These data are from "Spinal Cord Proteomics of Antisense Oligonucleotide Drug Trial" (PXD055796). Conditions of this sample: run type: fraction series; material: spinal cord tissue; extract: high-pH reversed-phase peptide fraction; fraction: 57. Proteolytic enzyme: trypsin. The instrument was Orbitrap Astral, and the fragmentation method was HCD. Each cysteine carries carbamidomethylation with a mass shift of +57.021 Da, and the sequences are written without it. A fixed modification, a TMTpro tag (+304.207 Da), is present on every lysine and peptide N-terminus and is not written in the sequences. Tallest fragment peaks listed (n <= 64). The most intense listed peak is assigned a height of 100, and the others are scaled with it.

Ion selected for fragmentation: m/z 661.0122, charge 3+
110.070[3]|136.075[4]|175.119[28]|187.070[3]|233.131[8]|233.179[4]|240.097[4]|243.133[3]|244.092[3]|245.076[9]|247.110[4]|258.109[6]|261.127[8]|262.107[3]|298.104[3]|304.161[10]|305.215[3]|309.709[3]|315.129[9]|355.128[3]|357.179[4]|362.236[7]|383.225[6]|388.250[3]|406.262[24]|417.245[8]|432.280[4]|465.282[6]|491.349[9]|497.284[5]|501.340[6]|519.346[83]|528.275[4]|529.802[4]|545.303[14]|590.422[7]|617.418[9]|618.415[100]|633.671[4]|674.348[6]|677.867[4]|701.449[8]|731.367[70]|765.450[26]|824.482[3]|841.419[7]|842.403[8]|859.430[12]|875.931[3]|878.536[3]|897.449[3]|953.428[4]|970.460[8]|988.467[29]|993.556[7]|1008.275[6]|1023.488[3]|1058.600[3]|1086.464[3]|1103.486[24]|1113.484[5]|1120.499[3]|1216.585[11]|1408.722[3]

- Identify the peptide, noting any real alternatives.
  TLVM[Oxidation]LDEQGEQLER - 99%

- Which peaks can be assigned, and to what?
  175.119 y1; 187.070 int(GE); 233.131 int(M[Oxidation]L-CO); 240.097 int(EQ-H2O); 243.133 int(LE); 245.076 int(DE); 247.110 int(VM[Oxidation]); 258.109 int(EQ); 261.127 int(M[Oxidation]L); 304.161 y2; 305.215 intact tag; 315.129 int(EQG); 357.179 y6-H2O++; 406.262 b1; 417.245 y3; 491.349 a2; 501.340 b2-H2O; 519.346 b2; 528.275 y4-NH3; 545.303 y4; 590.422 a3; 618.415 b3; 674.348 y5; 701.449 b4-CH4SO; 731.367 y6; 765.450 b4; 841.419 y7-H2O; 842.403 y7-NH3; 859.430 y7; 878.536 b5; 970.460 y8-H2O; 988.467 y8; 993.556 b6; 1058.600 b7-CH4SO; 1086.464 y9-NH3; 1103.486 y9; 1216.585 y10